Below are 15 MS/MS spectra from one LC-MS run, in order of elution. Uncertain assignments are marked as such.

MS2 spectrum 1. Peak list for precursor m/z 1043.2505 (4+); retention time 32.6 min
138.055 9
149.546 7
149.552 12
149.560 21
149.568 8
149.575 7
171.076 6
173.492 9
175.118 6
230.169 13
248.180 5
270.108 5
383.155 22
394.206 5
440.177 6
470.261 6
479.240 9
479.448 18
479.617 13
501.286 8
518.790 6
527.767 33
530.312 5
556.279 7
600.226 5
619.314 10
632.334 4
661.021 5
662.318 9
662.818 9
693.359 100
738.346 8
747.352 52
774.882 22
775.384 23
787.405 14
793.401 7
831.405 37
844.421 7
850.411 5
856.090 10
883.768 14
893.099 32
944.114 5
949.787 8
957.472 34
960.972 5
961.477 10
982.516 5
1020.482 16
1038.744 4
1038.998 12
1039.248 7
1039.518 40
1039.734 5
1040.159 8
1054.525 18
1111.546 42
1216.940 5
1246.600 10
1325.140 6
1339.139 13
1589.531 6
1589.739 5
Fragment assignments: 693.359: b18+++; 747.352: y16++; 1111.546: y12; 831.405: b22+++; 957.472: y10; 527.767: y11++; 893.099: b24+++; 775.384: b15++ isotope; 774.882: b15++; 383.155: P[Oxidation]GPD internal; 1054.525: y11; 1020.482: b28+++; 787.405: y8; 1339.139: b24++; 230.169: whole tag; 1038.998: p-NH3++++; 1246.600: b22++; 619.314: y6; 662.818: y14++ isotope; 662.318: y14++; 479.240: y10++; 501.286: b3; 738.346: y16-H2O++; 949.787: b26+++; 1039.248: p-NH3++++ isotope; 844.421: y9; 556.279: y12++; 171.076: P[Oxidation]G internal; 518.790: b9++; 175.118: y1; 440.177: P[Oxidation]GPDG internal; 470.261: b8++; 530.312: GDK[TMT6plex] internal; 270.108: GPD internal; 850.411: b23+++; 394.206: y8++; 600.226: P[Oxidation]GEDGQ internal; 1038.744: p-H2O++++; 632.334: b12++
Putative peptide: [TMT6plex]-VGDRGPAGPP[Oxidation]GGP[Oxidation]GDK[TMT6plex]GDP[Oxidation]GEDGQP[Oxidation]GPDGPP[Oxidation]GPAGTTGQR
Est. probability: 35%
Other possibilities: none in contention

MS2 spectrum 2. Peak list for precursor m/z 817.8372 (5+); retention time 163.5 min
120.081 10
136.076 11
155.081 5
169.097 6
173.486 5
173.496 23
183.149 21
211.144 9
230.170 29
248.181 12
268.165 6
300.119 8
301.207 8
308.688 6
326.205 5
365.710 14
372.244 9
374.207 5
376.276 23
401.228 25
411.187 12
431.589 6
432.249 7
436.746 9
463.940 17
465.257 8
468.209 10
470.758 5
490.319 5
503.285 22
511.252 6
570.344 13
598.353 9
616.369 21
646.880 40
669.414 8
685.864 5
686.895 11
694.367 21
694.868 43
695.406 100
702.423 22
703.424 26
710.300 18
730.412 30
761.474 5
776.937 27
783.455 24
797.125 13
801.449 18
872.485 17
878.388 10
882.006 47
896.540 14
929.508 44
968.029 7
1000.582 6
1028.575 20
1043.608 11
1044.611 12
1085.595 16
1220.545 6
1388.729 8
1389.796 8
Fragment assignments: 695.406: y11++; 882.006: y14++; 929.508: b8; 646.880: y10++; 730.412: b5; 230.170: whole tag; 776.937: y12++; 376.276: y1; 503.285: b3; 616.369: b4; 183.149: PI-CO internal; 1028.575: b9; 801.449: b6; 463.940: y11+++; 872.485: b7; 1085.595: b10; 411.187: PSEP internal; 686.895: y11-NH3++; 136.076: Imm-Y; 468.209: PSDPA internal; 598.353: y9++; 211.144: PI internal; 300.119: PSD internal; 1389.796: y11; 301.207: b1; 432.249: b2; 968.029: y16++; 1000.582: a9; 169.097: PA internal; 511.252: PAVAGD internal; 431.589: y10+++; 268.165: PAV internal; 374.207: PIY internal; 155.081: PG internal
Putative peptide: [TMT6plex]-AMAINAAGVGP[Oxidation]PSEPSDPAVAGDPIYPPGPPSRPEVK[TMT6plex] with an M+2 precursor
Est. probability: 20%
Other possibilities: [TMT6plex]-AMAINAAGVGPP[Oxidation]SEPSDPAVAGDPIYPPGPPSRPEVK[TMT6plex] with an M+2 precursor (prob. 20%); [TMT6plex]-AMAINAAGVGPPSEP[Oxidation]SDPAVAGDPIYPPGPPSRPEVK[TMT6plex] with an M+2 precursor (prob. 20%); [TMT6plex]-AMAINAAGVGPPSEPSDP[Oxidation]AVAGDPIYPPGPPSRPEVK[TMT6plex] with an M+2 precursor (prob. 20%)
Same sequence; the site is what is uncertain.

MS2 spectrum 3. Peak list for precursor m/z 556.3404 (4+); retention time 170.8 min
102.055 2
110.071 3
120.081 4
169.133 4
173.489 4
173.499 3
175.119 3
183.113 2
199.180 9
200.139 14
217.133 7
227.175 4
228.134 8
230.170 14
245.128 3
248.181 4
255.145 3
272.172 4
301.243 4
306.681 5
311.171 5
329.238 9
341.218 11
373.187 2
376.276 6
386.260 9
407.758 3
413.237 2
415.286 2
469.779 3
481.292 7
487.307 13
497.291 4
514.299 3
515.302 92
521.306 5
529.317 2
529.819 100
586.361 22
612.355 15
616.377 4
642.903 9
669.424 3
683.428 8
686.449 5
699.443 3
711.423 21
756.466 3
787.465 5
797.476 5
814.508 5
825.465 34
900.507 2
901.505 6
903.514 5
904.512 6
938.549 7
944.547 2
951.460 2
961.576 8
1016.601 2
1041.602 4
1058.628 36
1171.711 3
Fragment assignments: 529.819: y7++; 515.302: b3; 1058.628: y7; 825.465: b6; 586.361: y8++; 711.423: b5; 612.355: b4; 200.139: NL-CO internal; 230.170: whole tag; 487.307: a3; 341.218: NLL internal; 386.260: b2; 199.180: LL-CO internal; 642.903: y9++; 329.238: b1; 228.134: NL internal; 683.428: a5; 961.576: y6; 938.549: b7; 481.292: y6++; 217.133: PF-CO internal; 797.476: y5-NH3; 787.465: PFQGK[TMT6plex] internal; 686.449: y4; 311.171: PVN internal; 521.306: y7-NH3++; 814.508: y5; 1041.602: y7-NH3; 227.175: LL internal; 272.172: y2; 120.081: Imm-F; 301.243: a1; 497.291: b3-H2O; 245.128: PF internal; 407.758: y5++; 1171.711: y8; 669.424: y4-NH3; 255.145: y2-NH3; 699.443: y10++; 175.119: y1; 756.466: y11++; 373.187: PFQ internal; 415.286: GK[TMT6plex] internal; 102.055: Imm-E; 944.547: y6-NH3
Putative peptide: [TMT6plex]-VGEPVNLLIPFQGK[TMT6plex]PR
Est. probability: 99%
Other possibilities: none in contention
Calculated monoisotopic mass: 2221.3353 Da; Cleavages seen: 14 of 15; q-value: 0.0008

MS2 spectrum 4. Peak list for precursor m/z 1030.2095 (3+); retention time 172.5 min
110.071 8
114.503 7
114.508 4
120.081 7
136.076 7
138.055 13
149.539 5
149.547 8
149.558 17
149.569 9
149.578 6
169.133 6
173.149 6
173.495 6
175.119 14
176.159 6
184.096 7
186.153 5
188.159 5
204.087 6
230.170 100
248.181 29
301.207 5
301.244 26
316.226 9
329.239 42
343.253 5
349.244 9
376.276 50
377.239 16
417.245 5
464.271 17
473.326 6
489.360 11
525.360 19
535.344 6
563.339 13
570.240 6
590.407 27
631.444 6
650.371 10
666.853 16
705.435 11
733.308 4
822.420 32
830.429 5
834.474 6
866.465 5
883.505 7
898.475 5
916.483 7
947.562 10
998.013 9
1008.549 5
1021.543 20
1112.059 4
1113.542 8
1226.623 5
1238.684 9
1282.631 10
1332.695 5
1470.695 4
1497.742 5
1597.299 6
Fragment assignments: 230.170: whole tag; 329.239: b1; 301.244: a1; 525.360: b3; 666.853: y9++; 175.119: y1; 1282.631: y19++; 998.013: y15++; 316.226: y3++; 916.483: y14++; 136.076: Imm-Y; 570.240: PEDK[Succinyl] internal; 631.444: y3; 1332.695: y9; 733.308: PEDK[Succinyl]Y internal
Putative peptide: [TMT6plex]-VPVPEDK[Succinyl]YTALVDAEEQEDVK[TMT6plex]R
Est. probability: 40%
Other possibilities: none in contention

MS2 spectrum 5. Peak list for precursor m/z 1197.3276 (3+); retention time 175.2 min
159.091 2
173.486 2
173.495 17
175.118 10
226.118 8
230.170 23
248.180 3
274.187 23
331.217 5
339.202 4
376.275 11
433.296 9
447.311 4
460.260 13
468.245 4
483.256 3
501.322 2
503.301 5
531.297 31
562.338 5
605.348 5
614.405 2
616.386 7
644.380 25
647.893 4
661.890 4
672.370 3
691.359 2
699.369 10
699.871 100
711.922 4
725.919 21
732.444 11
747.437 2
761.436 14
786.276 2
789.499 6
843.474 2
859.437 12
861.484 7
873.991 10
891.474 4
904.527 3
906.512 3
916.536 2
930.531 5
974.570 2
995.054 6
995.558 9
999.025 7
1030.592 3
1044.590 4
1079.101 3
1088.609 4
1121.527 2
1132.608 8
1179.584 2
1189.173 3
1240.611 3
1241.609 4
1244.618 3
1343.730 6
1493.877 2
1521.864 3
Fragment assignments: 699.871: y12-NH3++ isotope; 230.170: whole tag; 725.919: b13++; 761.436: b14++; 376.275: y1; 732.444: y5; 873.991: b16++; 699.369: y12-NH3++; 433.296: y2; 995.558: b18++ isotope; 861.484: y6; 1343.730: y11; 995.054: b18++; 562.338: y3; 605.348: b11++; 930.531: b17++; 1088.609: y8; 468.245: PQLE internal; 661.890: b12++; 1044.590: b19++; 339.202: PQL internal; 483.256: PSANI internal; 672.370: y11++; 1079.101: b20-H2O++; 1521.864: b14; 974.570: y7; 1493.877: a14; 843.474: y6-H2O
Putative peptide: [TMT6plex]-GGRPGLTIGGNIQAPQLEVSAPSANIEGLEGK[TMT6plex] with an M+1 precursor
Est. probability: 99%
Other possibilities: none in contention
Calculated monoisotopic mass: 3587.9677 Da; Cleavages seen: 16 of 31; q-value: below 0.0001

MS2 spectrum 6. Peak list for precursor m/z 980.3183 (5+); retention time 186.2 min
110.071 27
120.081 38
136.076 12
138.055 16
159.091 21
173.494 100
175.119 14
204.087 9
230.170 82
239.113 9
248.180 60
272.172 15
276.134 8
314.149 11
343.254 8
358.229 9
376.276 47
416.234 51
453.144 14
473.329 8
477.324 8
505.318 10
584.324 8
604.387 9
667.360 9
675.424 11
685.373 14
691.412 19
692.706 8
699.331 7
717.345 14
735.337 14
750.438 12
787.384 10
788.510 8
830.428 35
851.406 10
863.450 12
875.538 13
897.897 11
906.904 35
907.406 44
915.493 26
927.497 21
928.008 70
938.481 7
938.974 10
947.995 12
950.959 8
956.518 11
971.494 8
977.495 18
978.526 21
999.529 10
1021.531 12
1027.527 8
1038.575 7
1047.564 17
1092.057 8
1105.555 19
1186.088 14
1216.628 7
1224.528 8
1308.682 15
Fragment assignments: 230.170: whole tag; 928.008: y14++; 416.234: b2; 376.276: y1; 120.081: Imm-F; 110.071: Imm-H; 915.493: b13++; 978.526: y15++; 927.497: b7; 159.091: Imm-W; 691.412: y10++; 1308.682: b20++; 685.373: b5; 1021.531: b15++; 136.076: Imm-Y; 667.360: b5-H2O; 584.324: b4; 276.134: FGA internal; 477.324: y2; 1216.628: b18++
Putative peptide: [TMT6plex]-ADPATIEGC[Carbamidomethyl]SQLK[TMT6plex]PDNYLLAWHTPFNDK[TMT6plex]GSGFGAATK[TMT6plex] with an M+3 precursor
Est. probability: 90%
Other possibilities: none in contention
Calculated monoisotopic mass: 4893.5571 Da; Cleavages seen: 13 of 36; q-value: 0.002; Organism: Sus scrofa

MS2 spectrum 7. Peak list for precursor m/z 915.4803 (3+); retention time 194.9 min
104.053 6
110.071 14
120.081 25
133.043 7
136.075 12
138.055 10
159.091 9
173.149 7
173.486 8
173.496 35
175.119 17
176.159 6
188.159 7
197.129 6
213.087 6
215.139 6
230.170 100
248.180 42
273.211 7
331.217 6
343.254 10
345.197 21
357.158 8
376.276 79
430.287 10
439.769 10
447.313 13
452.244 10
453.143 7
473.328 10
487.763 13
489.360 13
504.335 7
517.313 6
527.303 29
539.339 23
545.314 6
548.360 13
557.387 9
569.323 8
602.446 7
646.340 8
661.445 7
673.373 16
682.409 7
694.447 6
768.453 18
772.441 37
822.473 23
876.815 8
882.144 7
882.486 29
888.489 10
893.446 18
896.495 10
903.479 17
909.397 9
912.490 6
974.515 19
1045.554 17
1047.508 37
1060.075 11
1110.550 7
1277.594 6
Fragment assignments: 230.170: whole tag; 120.081: Imm-F; 175.119: y1; 110.071: Imm-H; 439.769: b6-H2O++; 159.091: Imm-W; 569.323: b3; 682.409: b4; 133.043: Imm-C(cam); 331.217: b1
Putative peptide: [TMT6plex]-TTHLITVEGGWPQFGIGAEIC[Carbamidomethyl]AR with an M+2 precursor
Est. probability: 30%
Other possibilities: none in contention

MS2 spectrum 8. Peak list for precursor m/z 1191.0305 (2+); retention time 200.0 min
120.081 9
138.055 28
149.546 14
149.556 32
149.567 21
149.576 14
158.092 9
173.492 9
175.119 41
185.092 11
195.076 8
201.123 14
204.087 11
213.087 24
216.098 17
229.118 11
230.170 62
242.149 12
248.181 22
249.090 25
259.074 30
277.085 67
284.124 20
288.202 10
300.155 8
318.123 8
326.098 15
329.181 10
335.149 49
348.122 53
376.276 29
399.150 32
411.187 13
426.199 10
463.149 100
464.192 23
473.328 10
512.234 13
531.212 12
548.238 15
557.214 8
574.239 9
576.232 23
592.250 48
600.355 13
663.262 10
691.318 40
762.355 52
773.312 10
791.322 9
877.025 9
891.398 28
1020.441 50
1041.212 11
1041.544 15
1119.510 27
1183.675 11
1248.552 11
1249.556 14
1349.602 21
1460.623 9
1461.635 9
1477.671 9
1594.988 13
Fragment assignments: 463.149: b4; 277.085: b2; 348.122: b3; 762.355: y6; 1020.441: y8; 335.149: y2; 592.250: y4; 175.119: y1; 691.318: y5; 399.150: b4-CH4SO; 259.074: b2-H2O; 891.398: y7; 1119.510: y9; 249.090: a2; 213.087: b2-CH4SO; 464.192: y3; 576.232: b5; 1349.602: y11; 284.124: b3-CH4SO; 216.098: SQ internal; 548.238: a5; 201.123: LS internal; 1249.556: y10 isotope; 512.234: b5-CH4SO; 242.149: QL internal; 229.118: DL internal; 1248.552: y10; 663.262: b6; 329.181: LSQ internal; 773.312: b7-H2O; 791.322: b7; 574.239: y4-H2O; 158.092: y1-NH3; 1461.635: y12-NH3 isotope; 1460.623: y12-NH3; 318.123: y2-NH3; 300.155: ADL internal
Putative peptide: M[Oxidation]EADLSQLQTEVEEAVQEC[Carbamidomethyl]R
Est. probability: 99%
Other possibilities: none in contention
Calculated monoisotopic mass: 2380.0523 Da; Cleavages seen: 17 of 19; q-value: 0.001

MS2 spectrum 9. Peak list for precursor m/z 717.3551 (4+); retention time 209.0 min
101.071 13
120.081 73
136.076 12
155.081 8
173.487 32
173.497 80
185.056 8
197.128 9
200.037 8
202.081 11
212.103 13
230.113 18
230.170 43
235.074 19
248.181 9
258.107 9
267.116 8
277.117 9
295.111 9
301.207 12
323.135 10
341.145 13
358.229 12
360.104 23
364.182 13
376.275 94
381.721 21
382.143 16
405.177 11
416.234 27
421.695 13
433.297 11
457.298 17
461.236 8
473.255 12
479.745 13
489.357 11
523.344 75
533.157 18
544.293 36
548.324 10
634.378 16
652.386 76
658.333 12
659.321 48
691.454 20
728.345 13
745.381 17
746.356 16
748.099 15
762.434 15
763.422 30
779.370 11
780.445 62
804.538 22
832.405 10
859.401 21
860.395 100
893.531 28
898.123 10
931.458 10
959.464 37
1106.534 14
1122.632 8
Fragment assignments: 860.395: b7; 376.275: y1; 652.386: y3; 523.344: y2; 120.081: Imm-F; 780.445: y4; 659.321: b5; 230.170: whole tag; 959.464: b8; 544.293: b4; 763.422: y4-NH3; 893.531: y5; 416.234: b2; 381.721: y4-H2O++; 235.074: SM[Oxidation] internal; 230.113: QT internal; 746.356: b6; 382.143: FSM[Oxidation] internal; 634.378: y3-H2O; 762.434: y4-H2O; 1106.534: b9; 101.071: Imm-Q; 212.103: QT-H2O internal; 728.345: b6-H2O; 301.207: b1; 473.255: b3; 202.081: SN internal; 405.177: FEQ internal; 832.405: a7; 277.117: FE internal; 258.107: EQ internal; 295.111: M[Oxidation]F internal; 267.116: M[Oxidation]F-CO internal; 1122.632: y7
Putative peptide: [TMT6plex]-ADGAN[Deamidated]SNVFSM[Oxidation]FEQTQIQEFK[TMT6plex]
Est. probability: 95%
Other possibilities: none in contention
Calculated monoisotopic mass: 2865.3897 Da; Cleavages seen: 15 of 20; Organism: Sus scrofa

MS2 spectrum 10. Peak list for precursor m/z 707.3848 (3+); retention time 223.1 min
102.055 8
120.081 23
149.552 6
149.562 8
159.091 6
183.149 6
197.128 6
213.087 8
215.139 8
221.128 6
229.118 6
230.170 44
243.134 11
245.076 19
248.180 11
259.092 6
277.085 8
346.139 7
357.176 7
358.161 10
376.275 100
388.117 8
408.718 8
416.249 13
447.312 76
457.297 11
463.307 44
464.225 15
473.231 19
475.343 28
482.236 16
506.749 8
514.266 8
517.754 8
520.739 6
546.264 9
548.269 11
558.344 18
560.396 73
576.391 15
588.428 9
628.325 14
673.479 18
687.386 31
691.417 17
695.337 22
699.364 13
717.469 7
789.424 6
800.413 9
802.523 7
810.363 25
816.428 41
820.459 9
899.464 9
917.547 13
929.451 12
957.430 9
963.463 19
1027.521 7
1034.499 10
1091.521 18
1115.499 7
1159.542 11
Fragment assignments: 376.275: y1; 230.170: whole tag; 475.343: y2; 628.325: b3; 416.249: b1; 699.364: b4; 929.451: b6; 1159.542: b8; 588.428: y3; 800.413: b5; 102.055: Imm-E; 717.469: y4; 159.091: Imm-W
Putative peptide: [TMT6plex]-WPDATETELEELVK[TMT6plex] with an M+2 precursor
Est. probability: 99%
Other possibilities: none in contention
Calculated monoisotopic mass: 2117.1298 Da; Cleavages seen: 10 of 13; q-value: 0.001

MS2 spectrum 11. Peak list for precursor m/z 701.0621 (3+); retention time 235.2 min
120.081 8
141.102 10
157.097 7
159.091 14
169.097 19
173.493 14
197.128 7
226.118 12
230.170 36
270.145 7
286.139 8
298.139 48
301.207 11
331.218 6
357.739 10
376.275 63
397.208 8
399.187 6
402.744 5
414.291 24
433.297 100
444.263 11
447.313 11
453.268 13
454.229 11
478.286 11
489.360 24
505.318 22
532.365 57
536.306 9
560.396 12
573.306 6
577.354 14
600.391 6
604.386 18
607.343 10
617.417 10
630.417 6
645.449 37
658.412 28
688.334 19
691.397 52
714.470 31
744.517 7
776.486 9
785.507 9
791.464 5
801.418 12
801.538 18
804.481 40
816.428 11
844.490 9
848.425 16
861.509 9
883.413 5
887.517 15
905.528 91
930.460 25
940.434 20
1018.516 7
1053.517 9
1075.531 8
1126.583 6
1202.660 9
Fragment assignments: 376.275: y1; 230.170: whole tag; 714.470: y4; 658.412: b4; 414.291: b2; 489.360: y2; 505.318: y7-H2O++; 159.091: Imm-W; 301.207: b1; 357.739: y4++; 617.417: y3; 844.490: b5; 785.507: y5; 120.081: Imm-F; 600.391: y3-NH3; 630.417: a4
Putative peptide: [TMT6plex]-ALPFWN[Deamidated]DEIAPQIK[TMT6plex]
Est. probability: 90%
Other possibilities: none in contention
Calculated monoisotopic mass: 2100.1661 Da; Cleavages seen: 9 of 13; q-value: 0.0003

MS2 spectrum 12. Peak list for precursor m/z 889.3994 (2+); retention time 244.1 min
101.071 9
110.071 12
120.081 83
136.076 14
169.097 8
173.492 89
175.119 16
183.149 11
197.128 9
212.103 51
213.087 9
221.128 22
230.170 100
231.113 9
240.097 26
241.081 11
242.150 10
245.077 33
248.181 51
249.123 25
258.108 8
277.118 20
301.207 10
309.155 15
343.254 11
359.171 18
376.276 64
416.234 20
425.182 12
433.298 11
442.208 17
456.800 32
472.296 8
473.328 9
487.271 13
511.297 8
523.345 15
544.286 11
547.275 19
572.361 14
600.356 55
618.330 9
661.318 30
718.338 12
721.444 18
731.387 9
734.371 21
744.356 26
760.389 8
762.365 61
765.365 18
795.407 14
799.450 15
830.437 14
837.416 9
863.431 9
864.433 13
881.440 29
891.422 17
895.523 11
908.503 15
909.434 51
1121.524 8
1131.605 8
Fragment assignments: 230.170: whole tag; 120.081: Imm-F; 762.365: b5; 909.434: b6; 245.077: y2-H2O; 661.318: b4; 881.440: a6; 744.356: b5-H2O; 734.371: a5; 416.234: b2; 547.275: b3; 359.171: FPN internal; 891.422: b6-H2O; 301.207: b1
Putative peptide: [TMT6plex]-ADMNTFPNFTFED
Est. probability: 99%
Other possibilities: none in contention
Calculated monoisotopic mass: 1776.7868 Da; Cleavages seen: 6 of 12; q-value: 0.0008; Organism: Sus scrofa; Specificity: one end was not made by the enzyme

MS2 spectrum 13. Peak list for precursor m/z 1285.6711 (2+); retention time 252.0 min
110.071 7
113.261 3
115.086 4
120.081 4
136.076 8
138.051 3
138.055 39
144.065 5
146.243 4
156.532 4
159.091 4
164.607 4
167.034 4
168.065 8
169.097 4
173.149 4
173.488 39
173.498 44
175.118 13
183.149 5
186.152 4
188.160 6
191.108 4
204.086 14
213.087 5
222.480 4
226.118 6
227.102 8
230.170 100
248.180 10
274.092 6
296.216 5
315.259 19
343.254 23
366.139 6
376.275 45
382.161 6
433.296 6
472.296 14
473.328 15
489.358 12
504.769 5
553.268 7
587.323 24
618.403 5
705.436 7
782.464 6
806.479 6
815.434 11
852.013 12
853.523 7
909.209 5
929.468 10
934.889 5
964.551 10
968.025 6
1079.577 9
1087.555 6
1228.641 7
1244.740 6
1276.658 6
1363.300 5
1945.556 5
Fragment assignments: 230.170: whole tag; 376.275: y1; 587.323: b3; 343.254: b1; 315.259: a1; 472.296: b2; 489.358: y2; 815.434: b5; 929.468: b6; 964.551: y7; 1079.577: y8; 136.076: Imm-Y; 1228.641: b8; 705.436: y4; 806.479: y5; 1276.658: p-NH3++; 618.403: y3; 159.091: Imm-W
Putative peptide: [TMT6plex]-LEDIDNWIYVDSATSEIK[TMT6plex] with an M+1 precursor
Est. probability: 99%
Other possibilities: none in contention
Calculated monoisotopic mass: 2568.3365 Da; Cleavages seen: 13 of 17; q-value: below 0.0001

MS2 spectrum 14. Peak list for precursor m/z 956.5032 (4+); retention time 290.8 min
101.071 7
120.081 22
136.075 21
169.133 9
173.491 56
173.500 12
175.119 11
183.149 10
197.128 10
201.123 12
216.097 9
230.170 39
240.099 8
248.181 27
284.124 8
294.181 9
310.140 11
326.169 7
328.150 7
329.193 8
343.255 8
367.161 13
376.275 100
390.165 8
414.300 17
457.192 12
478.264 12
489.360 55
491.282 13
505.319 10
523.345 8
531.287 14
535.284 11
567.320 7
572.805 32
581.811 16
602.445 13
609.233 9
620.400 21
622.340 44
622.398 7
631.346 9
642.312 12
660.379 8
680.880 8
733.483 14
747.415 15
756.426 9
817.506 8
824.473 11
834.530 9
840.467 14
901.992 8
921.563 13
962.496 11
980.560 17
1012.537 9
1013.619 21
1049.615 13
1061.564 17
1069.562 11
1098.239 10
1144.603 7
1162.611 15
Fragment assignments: 230.170: whole tag; 1061.564: b8; 1162.611: b9; 962.496: b7; 660.379: b4; 101.071: Imm-Q; 1144.603: b9-H2O
Putative peptide: [TMT6plex]-TSELSSQVTVVAEQLQSTIM[Oxidation]LK[TMT6plex]QDMPAPEST
Est. probability: 25%
Other possibilities: [TMT6plex]-TSELSSQVTVVAEQLQSTIMLK[TMT6plex]QDM[Oxidation]PAPEST (prob. 25%)
Same sequence; the site is what is uncertain.

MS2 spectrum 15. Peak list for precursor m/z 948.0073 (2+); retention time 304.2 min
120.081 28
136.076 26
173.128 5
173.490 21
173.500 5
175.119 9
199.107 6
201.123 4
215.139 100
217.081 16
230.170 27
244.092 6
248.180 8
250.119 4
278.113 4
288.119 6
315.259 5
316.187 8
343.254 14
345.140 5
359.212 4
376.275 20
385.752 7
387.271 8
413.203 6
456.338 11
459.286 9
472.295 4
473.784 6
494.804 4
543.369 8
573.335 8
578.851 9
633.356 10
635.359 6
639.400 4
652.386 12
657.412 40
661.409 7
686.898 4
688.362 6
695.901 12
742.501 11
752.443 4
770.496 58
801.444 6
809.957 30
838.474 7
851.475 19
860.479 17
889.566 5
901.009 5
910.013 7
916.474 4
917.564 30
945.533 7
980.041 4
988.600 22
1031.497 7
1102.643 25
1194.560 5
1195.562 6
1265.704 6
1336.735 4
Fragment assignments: 215.139: y2; 770.496: b5; 657.412: b4; 917.564: b6; 120.081: Imm-F; 230.170: whole tag; 136.076: Imm-Y; 1102.643: b8; 988.600: b7; 217.081: DT internal; 343.254: b1; 456.338: b2; 742.501: a5; 316.187: y3; 543.369: b3; 413.203: y4-H2O; 1265.704: b9; 244.092: GAD internal; 199.107: TP internal; 288.119: ADT internal; 345.140: GADT internal; 173.128: LS-CO internal; 889.566: a6; 315.259: a1; 639.400: b4-H2O; 278.113: NY internal; 1336.735: b10; 250.119: NY-CO internal; 201.123: LS internal
Putative peptide: [TMT6plex]-LLSNLFANYAGADTPV
Est. probability: 99%
Other possibilities: none in contention
Calculated monoisotopic mass: 1894.0039 Da; Cleavages seen: 12 of 15; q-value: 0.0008; Specificity: one end was not made by the enzyme

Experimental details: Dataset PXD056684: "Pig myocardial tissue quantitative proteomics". Source organism: Sus scrofa domesticus. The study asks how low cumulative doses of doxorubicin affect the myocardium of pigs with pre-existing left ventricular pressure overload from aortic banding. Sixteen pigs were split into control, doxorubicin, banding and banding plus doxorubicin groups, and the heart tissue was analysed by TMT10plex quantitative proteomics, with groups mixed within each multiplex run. Recorded for this sample: strain: Large White; material: myocardial tissue. Cleaved with trypsin. Fragmentation by HCD; spectra measured on Orbitrap Fusion.